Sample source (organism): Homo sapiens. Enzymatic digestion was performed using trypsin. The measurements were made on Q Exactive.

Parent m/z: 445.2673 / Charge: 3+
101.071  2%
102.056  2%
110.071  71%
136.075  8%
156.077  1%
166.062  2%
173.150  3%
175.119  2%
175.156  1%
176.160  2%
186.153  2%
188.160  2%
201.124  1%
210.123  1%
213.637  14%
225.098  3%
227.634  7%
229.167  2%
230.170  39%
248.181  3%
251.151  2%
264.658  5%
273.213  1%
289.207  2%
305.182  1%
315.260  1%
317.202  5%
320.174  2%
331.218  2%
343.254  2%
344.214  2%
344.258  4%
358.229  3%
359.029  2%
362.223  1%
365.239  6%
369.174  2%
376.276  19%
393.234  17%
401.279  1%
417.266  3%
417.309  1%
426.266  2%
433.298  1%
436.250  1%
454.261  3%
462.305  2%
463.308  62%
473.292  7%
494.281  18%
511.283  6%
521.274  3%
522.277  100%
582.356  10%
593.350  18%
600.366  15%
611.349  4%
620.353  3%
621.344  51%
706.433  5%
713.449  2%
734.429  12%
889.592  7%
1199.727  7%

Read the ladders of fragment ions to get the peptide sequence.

Neutral precursor mass: 1332.780 Da, from m/z 445.2673 at charge 3+.

Stepping through the y ions from the C-terminus, beginning from water plus a proton (19.018):
y1 376.276: +357.258 = K(+229.16)
y2 463.308: +87.032 = S
y3 600.366: +137.058 = H
y4 713.449: +113.083 = L/I
The gap from the last y ion to the whole peptide (MH+) is 620.34, which corresponds to a gap, left open

The b-ion series, read from the N-terminus, with a start of 1.007 (one proton):
b1 393.234: +392.227 = Y with the terminal +229.16
b2 522.277: +129.043 = E
b3 621.344: +99.067 = V
b4 734.429: +113.085 = L/I
Step from the final b ion to the whole peptide (MH+ - H2O): 581.35 = a gap, left open

So the match is [+229.1629]-YEVIHSK[+229.1629], and its mass works out to 1332.781 Da. The ladders do not distinguish L from I.

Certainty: 99%
Fragment matches:
b2 522.28
imm(H) 110.07
y2 463.31
b3 621.34
cleaved tag 230.17
y1 376.28
a2 494.28
a3 593.35
b1 393.23
y3 600.37
b4 734.43
y3-H2O 582.36
imm(Y) 136.08
a1 365.24
a4 706.43
int. HS 225.10
imm(E) 102.06
y4 713.45
int. IH 251.15
b5^2 436.25